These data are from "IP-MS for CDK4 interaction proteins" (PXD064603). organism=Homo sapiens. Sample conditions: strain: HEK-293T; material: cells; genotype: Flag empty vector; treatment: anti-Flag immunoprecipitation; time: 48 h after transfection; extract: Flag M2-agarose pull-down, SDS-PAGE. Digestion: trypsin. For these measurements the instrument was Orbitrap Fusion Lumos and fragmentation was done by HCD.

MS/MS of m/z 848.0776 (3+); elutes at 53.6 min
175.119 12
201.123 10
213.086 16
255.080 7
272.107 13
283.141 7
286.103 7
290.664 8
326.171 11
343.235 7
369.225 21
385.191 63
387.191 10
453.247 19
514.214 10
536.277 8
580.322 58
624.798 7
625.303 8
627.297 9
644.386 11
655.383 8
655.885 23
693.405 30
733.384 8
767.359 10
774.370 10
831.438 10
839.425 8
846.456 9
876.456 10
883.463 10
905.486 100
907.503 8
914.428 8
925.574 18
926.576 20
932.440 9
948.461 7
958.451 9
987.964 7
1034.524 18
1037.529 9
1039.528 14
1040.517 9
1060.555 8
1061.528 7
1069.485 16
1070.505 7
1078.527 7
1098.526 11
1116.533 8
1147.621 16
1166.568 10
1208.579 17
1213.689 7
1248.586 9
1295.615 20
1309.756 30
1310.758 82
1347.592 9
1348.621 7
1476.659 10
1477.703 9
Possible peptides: {"GTPSEAEIFTTLSC[Propionamide]EPDIPNPPR": "tentative"}
Observed mass: 2541.211 Da
Fragment matches:
175.119 12 y1
201.123 10 unknown
213.086 16 unknown
255.080 7 unknown
272.107 13 unknown
283.141 7 unknown
286.103 7 unknown
290.664 8 y5^2
326.171 11 int(PDI)
343.235 7 unknown
369.225 21 y3
385.191 63 unknown
387.191 10 unknown
453.247 19 y8^2
514.214 10 int(PSEAE)
536.277 8 unknown
580.322 58 y5
624.798 7 unknown
625.303 8 unknown
627.297 9 int(PSEAEI)
644.386 11 unknown
655.383 8 unknown
655.885 23 unknown
693.405 30 y6
733.384 8 unknown
767.359 10 b8-18
774.370 10 unknown
831.438 10 unknown
839.425 8 unknown
846.456 9 unknown
876.456 10 unknown
883.463 10 unknown
905.486 100 y8
907.503 8 unknown
914.428 8 b9-18
925.574 18 unknown
926.576 20 unknown
932.440 9 b9
948.461 7 unknown
958.451 9 unknown
987.964 7 unknown
1034.524 18 y9
1037.529 9 unknown
1039.528 14 unknown
1040.517 9 unknown
1060.555 8 unknown
1061.528 7 unknown
1069.485 16 unknown
1070.505 7 unknown
1078.527 7 unknown
1098.526 11 unknown
1116.533 8 b11-18
1147.621 16 unknown
1166.568 10 unknown
1208.579 17 y10
1213.689 7 unknown
1248.586 9 unknown
1295.615 20 y11
1309.756 30 unknown
1310.758 82 unknown
1347.592 9 unknown
1348.621 7 unknown
1476.659 10 unknown
1477.703 9 unknown